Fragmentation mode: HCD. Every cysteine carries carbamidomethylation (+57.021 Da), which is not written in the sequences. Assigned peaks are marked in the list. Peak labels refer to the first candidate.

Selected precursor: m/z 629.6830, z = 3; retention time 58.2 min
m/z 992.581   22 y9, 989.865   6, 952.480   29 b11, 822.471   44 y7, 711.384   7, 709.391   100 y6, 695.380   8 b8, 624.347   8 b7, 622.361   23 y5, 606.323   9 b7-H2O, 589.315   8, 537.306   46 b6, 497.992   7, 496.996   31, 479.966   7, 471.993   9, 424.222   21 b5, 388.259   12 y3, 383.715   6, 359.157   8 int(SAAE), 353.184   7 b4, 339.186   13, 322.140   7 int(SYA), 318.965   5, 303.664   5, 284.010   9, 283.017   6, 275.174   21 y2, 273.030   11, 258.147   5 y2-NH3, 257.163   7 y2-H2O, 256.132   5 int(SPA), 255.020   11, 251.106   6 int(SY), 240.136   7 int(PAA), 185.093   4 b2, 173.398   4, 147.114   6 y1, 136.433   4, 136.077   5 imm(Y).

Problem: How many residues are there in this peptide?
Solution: The peptide is 19 residues long.

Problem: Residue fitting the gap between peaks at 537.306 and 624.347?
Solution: The step is 87.041; serine (S) has residue mass 87.032 and matches it.

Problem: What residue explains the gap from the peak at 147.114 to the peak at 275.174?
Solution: Gap 128.060: glutamine (Q), residue mass 128.059.

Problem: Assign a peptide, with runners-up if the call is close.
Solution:
#1 PSPAALSAAEGLISYAIQK, 0.99

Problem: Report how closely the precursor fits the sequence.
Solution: Taking 629.6789 as the calculated m/z, the error equals +6.5 ppm.

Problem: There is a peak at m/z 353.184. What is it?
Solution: m/z 353.184 is labelled b4, which refers to the first 4 residues (PSPA), charge 1+.

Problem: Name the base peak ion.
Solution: m/z 709.391 corresponds to y6, i.e. the last 6 residues (SYAIQK), charge 1+.